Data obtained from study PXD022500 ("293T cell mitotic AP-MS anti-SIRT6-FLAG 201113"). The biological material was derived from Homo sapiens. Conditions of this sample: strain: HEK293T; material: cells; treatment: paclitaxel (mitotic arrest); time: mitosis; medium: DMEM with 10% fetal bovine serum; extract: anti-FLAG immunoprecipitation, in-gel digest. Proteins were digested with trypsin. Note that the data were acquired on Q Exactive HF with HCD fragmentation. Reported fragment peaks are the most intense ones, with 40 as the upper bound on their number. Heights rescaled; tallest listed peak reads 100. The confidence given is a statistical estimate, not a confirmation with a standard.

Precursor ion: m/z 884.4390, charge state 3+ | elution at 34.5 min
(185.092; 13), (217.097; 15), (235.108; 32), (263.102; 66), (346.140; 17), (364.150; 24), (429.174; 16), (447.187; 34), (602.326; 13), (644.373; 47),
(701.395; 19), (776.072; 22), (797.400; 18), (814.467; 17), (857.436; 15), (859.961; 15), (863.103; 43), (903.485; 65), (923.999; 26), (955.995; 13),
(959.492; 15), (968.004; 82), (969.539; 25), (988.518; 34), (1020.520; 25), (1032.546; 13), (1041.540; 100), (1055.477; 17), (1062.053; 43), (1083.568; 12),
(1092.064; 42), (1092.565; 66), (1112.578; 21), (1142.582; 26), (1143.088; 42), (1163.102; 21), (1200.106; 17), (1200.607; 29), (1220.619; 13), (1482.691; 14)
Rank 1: FDTTFESARPTQTHM[+15.9949]ALVQLE[+57.0215]R
Estimated probability: 0.35
Observed mass: 2650.295 Da
Ion assignments: a2 = 235.108 | b2 = 263.102 | b3-H2O = 346.140 | b3 = 364.150 | b4-H2O = 447.187 | y4 = 602.326 | y5 = 701.395 | y6 = 814.467 | precursor-CH4SO 3+ = 863.103 | y15-H2O 2+ = 903.485 | y16-CH4SO 2+ = 923.999 | y16 2+ = 955.995 | y17-CH4SO 2+ = 988.518 | y17 2+ = 1020.520 | y8 = 1032.546 | b9 = 1055.477 | b13 = 1482.691